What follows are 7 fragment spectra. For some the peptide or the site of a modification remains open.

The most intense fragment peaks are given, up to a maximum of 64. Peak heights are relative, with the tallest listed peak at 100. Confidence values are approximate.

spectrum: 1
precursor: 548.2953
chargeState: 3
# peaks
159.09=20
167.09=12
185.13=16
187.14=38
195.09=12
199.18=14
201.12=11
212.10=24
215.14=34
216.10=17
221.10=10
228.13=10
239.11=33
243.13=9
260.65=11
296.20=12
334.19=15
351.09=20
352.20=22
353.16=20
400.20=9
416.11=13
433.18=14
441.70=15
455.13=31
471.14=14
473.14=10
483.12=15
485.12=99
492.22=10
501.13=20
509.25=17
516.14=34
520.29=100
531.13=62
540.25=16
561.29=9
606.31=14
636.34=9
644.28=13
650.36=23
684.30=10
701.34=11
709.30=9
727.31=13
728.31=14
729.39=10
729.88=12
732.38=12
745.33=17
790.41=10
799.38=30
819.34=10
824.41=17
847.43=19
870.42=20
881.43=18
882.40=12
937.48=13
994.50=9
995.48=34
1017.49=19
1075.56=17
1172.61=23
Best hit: IAVQTIFAPEH(+57.02)GFR, probability 25%; or IAVQTIFAPE(+57.02)HGFR, probability 15%; or none of these, probability 60%
Fragment assignments for the leading candidate: 799.38 = y_6, 870.42 = y_7, 1017.49 = y_8, 509.25 = y_8^2+, 185.13 = b_2, 729.88 = y_12^2+, 400.20 = y_6^2+

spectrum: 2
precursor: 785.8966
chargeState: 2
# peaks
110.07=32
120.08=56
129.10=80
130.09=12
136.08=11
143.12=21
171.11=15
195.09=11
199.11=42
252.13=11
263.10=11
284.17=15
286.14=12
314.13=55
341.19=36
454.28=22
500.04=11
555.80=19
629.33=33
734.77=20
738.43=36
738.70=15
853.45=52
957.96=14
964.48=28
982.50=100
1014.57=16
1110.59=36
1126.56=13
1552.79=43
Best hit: KTPSSSFVADAANFK with an M+1 precursor, probability 60%; or none of these, probability 40%
Fragment assignments: 982.50 = y_9, 129.10 = y_1-H2O, 120.08 = immonium F, 964.48 = y_9-H2O, 130.09 = y_1-NH3, 286.14 = internal TPS

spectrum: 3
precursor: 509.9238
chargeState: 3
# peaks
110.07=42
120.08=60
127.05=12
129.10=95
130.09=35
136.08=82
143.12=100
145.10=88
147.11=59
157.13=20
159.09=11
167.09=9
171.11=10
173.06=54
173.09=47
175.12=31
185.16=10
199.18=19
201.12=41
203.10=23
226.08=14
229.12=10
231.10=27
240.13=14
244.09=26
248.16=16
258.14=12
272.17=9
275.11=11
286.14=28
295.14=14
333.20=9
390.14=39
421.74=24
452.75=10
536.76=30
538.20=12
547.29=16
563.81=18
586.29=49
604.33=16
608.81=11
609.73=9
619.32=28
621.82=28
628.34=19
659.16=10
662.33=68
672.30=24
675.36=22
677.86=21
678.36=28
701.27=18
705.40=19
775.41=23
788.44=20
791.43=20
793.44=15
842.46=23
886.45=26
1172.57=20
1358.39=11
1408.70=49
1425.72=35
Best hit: GDLAVDANNH(+57.02)FGIK, probability 35%; or none of these, probability 65%
Fragment assignments: 129.10 = y_1-H2O, 120.08 = immonium F, 147.11 = y_1, 173.06 = b_2, 586.29 = y_10^2+, 110.07 = immonium H, 130.09 = y_1-NH3, 536.76 = y_9^2+, 286.14 = b_3, 678.36 = y_12^2+, 621.82 = y_11^2+, 886.45 = y_7, 258.14 = a_3

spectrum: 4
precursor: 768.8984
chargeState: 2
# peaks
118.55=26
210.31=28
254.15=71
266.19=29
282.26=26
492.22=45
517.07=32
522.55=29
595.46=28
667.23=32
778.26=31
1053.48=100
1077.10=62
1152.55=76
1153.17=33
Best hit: GTILVGGNIGYTS(+27.99)EK, probability 25%; or GTILVGGNIGYT(+27.99)SEK, probability 10%; or none of these, probability 65%
Fragment assignments for the leading candidate: 1053.48 = y_10, 1152.55 = y_11, 254.15 = b_3-H2O, 492.22 = y_4

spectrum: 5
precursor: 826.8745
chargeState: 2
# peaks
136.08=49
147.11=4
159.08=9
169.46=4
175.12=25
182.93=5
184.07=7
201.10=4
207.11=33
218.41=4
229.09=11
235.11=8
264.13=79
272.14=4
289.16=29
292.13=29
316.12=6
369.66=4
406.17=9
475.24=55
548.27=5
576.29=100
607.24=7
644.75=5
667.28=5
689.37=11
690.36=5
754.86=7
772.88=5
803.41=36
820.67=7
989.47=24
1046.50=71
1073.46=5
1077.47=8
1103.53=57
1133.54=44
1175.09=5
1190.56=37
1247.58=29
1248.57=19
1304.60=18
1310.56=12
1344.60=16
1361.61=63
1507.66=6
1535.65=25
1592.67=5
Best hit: (+57.02)-AYNNSGGENITWNR, probability 65%; or none of these, probability 35%
Fragment assignments: 576.29 = y_4, 264.13 = a_2, 1046.50 = y_9, 1361.61 = y_12, 475.24 = y_3, 136.08 = immonium Y, 1133.54 = y_10, 803.41 = y_6, 289.16 = y_2, 292.13 = b_2, 1247.58 = y_11, 175.12 = y_1, 989.47 = y_8, 1344.60 = y_12-NH3, 229.09 = internal NN, 689.37 = y_5, 406.17 = b_3, 1077.47 = b_10, 607.24 = b_5, 316.12 = internal NNS, 1507.66 = y_13-NH3, 272.14 = y_2-NH3

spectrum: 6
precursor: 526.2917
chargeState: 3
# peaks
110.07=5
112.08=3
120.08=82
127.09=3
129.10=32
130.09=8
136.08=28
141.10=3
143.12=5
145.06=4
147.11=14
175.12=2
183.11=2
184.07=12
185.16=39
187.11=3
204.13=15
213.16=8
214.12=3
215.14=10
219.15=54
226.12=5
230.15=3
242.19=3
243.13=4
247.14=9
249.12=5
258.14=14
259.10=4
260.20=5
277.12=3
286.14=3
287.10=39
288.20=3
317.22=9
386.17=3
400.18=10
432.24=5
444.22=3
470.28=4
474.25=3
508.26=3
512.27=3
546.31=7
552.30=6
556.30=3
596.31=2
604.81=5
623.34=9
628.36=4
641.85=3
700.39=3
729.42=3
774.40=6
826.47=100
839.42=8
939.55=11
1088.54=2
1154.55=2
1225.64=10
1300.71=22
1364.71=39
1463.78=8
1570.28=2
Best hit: LVGTDSKM(+15.99)D(+57.02)IALLK, probability 30%; or LVGTDSK(+57.02)M(+15.99)DIALLK, probability 10%; or none of these, probability 60%
Fragment assignments for the leading candidate: 1364.71 = y_12, 185.16 = a_2, 129.10 = y_1-H2O, 1300.71 = y_12-CH4SO, 147.11 = y_1, 130.09 = y_1-NH3, 1463.78 = y_13, 213.16 = b_2, 546.31 = y_9^2+, 260.20 = y_2, 242.19 = a_3

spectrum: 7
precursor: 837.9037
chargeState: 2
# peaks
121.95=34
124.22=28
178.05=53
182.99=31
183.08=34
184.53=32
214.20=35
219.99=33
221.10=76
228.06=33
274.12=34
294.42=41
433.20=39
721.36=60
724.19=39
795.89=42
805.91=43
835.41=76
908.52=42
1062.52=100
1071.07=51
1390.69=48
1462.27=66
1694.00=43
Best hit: M(+15.99)HNTININPAYAGSR, probability 85%; or none of these, probability 15%
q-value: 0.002
Residues the ladder does not order: M1-H2, N3-I5, N6-I7, P9-R15
Fragment assignments: 1062.52 = y_10, 835.41 = y_8, 221.10 = b_2-CH4SO, 721.36 = y_7, 1390.69 = y_13, 805.91 = precursor-CH4SO^2+

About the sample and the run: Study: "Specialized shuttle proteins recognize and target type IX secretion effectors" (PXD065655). Organism of origin: Flavobacterium johnsoniae. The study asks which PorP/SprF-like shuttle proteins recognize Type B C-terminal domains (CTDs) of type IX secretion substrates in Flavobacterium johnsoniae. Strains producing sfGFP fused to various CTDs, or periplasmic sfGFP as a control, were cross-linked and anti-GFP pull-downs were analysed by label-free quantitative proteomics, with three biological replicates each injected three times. For digestion, trypsin was used. For these measurements the instrument was Q Exactive Plus. Multiply charged fragments may be listed at their singly charged m/z, since the data were charge-deconvoluted.